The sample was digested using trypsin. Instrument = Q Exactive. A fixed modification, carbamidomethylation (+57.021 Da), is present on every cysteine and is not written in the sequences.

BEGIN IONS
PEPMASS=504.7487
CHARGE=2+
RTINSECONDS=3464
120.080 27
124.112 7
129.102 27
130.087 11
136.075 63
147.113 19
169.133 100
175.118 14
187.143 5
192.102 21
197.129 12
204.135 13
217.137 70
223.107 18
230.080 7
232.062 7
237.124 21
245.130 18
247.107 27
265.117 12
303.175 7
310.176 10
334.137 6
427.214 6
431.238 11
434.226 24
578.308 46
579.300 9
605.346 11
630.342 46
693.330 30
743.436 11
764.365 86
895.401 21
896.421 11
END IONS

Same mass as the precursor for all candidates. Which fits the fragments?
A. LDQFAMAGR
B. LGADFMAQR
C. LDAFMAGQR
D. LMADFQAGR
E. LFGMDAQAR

LMADFQAGR (D).

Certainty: very high, 99%
Fragment annotation:
y7+: 764.365
a2+: 217.137
y5+: 578.308
y6+: 693.330
imm(F): 120.080
y8+: 895.401
b2+: 245.130
y1+: 175.118
y4+: 431.238
y3+: 303.175
internal ADF: 334.137